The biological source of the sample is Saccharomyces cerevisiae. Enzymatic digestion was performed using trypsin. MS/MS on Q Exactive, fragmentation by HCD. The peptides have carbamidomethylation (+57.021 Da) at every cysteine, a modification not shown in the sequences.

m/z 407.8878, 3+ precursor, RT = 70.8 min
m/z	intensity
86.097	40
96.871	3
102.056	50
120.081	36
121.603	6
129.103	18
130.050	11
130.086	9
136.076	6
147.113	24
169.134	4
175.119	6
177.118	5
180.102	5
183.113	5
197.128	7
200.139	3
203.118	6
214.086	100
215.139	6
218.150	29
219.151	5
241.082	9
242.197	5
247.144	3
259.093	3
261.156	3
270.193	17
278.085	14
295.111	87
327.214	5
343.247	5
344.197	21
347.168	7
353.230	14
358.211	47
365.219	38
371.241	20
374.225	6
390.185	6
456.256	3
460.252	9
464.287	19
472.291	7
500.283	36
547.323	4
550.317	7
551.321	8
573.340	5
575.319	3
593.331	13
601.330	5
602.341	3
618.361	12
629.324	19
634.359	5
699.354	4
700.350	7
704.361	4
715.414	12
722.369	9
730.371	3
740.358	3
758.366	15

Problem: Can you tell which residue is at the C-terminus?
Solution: K = lysine.

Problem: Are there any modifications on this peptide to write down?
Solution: No, none.

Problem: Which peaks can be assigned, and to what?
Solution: y1 at 147.113 | y2 at 218.150 | y3 at 365.219 | y3^2 at 183.113 | y4 at 464.287 | y5 at 593.331 | y6 at 722.369 | b2 at 270.193 | b3 at 371.241 | b4 at 500.283 | b5 at 629.324 | b6 at 758.366 | y1-18 at 129.103 | y1-17 at 130.086 | y2-18 at 200.139 | y5-18 at 575.319 | y6-18 at 704.361 | b3-18 at 353.230 | b3-18^2 at 177.118 | b6-18 at 740.358 | a2 at 242.197 | a3 at 343.247 | a4 at 472.291 | a5 at 601.330 | a6 at 730.371 | internal LT-18 at 197.128 | internal LT at 215.139 | internal VF-28 at 219.151 | internal EE-18 at 241.082 | internal VF at 247.144 | internal EE at 259.093 | imm. L/I at 86.097 | imm. E at 102.056 | imm. F at 120.081

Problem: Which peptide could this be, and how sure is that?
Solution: RLTEEEVFAK 99%

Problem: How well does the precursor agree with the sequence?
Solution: The m/z calculates to 407.8873, so the error is +1.2 ppm.

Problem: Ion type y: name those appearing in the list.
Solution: y1, y2, y3, y4, y5 and y6.